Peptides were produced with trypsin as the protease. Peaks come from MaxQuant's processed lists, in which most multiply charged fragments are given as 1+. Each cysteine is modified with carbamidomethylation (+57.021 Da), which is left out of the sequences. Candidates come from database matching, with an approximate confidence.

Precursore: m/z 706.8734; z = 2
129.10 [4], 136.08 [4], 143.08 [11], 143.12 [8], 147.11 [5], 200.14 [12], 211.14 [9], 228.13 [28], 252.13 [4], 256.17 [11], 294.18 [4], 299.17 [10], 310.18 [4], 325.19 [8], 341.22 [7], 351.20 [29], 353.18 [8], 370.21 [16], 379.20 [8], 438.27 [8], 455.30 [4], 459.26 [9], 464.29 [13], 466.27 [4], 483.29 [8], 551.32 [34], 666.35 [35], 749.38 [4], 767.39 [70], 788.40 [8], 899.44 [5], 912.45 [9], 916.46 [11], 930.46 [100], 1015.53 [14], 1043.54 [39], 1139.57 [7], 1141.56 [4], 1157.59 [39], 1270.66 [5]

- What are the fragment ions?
  y1	147.11
y2	294.18
y3	351.20
y4	464.29
y5	551.32
y6	666.35
y7	767.39
y8	930.46
y9	1043.54
y10	1157.59
y11	1270.66
b2	143.08
b3	256.17
b4	370.21
b5	483.29
y1-H2O	129.10
y7-H2O	749.38
y8-H2O	912.45
y10-H2O	1139.57
b4-NH3	353.18
b5-NH3	466.27
a5	455.30
internal-LN-CO	200.14
internal-LN	228.13
internal-ALN	299.17
internal-LNL	341.22
Y immonium	136.08

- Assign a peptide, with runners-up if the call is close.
  AALNLYTN[Deamidated]SLGFK
Confidence in the match: 99%
Next best: -

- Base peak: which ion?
  m/z 930.46 is labelled y8, which refers to the last 8 residues (YTNSLGFK), charge 1+.

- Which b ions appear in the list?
  b2, b3, b4 and b5.

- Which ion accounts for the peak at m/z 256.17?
  m/z 256.17: b3, the first 3 residues (AAL), charge 1+.